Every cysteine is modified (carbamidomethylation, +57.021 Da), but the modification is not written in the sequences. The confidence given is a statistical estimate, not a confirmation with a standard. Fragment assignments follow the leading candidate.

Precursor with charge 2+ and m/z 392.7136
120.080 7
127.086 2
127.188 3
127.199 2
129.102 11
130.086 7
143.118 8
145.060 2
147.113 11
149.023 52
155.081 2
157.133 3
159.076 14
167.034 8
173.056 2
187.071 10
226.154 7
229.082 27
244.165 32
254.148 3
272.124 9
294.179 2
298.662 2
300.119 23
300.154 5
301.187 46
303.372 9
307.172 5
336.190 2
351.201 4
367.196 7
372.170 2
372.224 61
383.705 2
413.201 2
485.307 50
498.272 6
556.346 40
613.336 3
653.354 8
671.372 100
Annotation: 147.113 y1, 244.165 y2, 301.187 y3, 372.224 y4, 485.307 y5, 556.346 y6, 671.372 y7, 336.190 y7²⁺, 229.082 b2, 300.119 b3, 413.201 b4, 129.102 y1-H2O, 130.086 y1-NH3, 226.154 y2-H2O, 653.354 y7-H2O, 272.124 a3, 383.705 p-H2O²⁺, 127.086 int. GP-CO, 155.081 int. GP, 159.076 int. DA-CO, 187.071 int. DA, 300.154 int. DAI
Putative IDs: {"(+42.01)-ADAIAGPK": "confident"}
Modifications: acetylation on the N-terminus
Molecular formula: C34H57N9O12
Calculated mass: 783.4127 Da
Precursor error: -0.0 ppm
Share of listed intensity explained: 78%
Species: Stylophora pistillata
Precursor neutral mass: 783.413 Da

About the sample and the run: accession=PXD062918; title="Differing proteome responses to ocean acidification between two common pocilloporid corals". This one is from Stylophora pistillata. Sample details: material: whole body tissue; treatment: seawater pCO2 ~480 ppm (control); time: 62 days; medium: seawater at 28 C; method: Q Exactive HF, label-free. Digestion enzyme: trypsin. Fragmentation | HCD.